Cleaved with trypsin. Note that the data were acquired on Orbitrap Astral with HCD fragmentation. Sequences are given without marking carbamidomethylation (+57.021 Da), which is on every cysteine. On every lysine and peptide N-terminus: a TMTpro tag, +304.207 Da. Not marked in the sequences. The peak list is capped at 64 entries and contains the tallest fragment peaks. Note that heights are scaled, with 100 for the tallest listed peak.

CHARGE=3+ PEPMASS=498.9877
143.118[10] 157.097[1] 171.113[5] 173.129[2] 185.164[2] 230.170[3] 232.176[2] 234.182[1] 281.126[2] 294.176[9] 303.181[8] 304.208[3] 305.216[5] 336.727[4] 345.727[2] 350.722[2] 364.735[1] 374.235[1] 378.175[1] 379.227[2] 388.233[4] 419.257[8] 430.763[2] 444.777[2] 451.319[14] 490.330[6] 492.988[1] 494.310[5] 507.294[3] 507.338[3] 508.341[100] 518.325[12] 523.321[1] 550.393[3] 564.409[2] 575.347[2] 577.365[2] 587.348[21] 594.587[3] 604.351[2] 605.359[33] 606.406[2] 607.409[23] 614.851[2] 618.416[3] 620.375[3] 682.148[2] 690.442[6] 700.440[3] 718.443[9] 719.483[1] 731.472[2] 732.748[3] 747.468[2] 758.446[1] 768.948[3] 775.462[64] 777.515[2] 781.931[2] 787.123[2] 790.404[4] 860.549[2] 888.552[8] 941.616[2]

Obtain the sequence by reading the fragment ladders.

The neutral mass of the precursor (m/z 498.9877, 3+) is 1493.941 Da.

y ions read from the C-terminal end; the starting point is water plus a proton (19.018):
y1 451.319: +432.301 = K(+304.21)
y2 508.341: +57.022 = G
y3 607.409: +99.068 = V
y5 777.515: +170.106 = a mass that would fit A + V, or G + L/I
Last y -> MH+ (whole peptide): 717.43 = an unresolved gap

Stepping through the b ions from the N-terminus, beginning from a proton (1.007):
b1 419.257: +418.250 = N with the terminal +304.21
b2 518.325: +99.068 = V
b3 605.359: +87.034 = S
b4 718.443: +113.084 = L/I
b5 775.462: +57.019 = G
b6 888.552: +113.090 = L/I
What remains between the final b ion and the whole peptide (MH+, less water)? 588.39 = a mass that would fit K(+304.21) + R

The matching peptide is NVSIGIVGK; 1493.943 Da is its calculated mass. These steps cannot tell L from I.

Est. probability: 99%
Fragment assignments:
- 143.118: internal-IG-CO
- 157.097: internal-VG
- 171.113: internal-IG
- 304.208: y3++
- 305.216: cleaved tag
- 419.257: b1+
- 451.319: y1+
- 490.330: a2+
- 492.988: precursor-H2O+++
- 508.341: y2+
- 518.325: b2+
- 577.365: a3+
- 587.348: b3-H2O+
- 605.359: b3+
- 607.409: y3+
- 690.442: a4+
- 718.443: b4+
- 747.468: a5+
- 775.462: b5+
- 777.515: y5+
- 860.549: a6+
- 888.552: b6+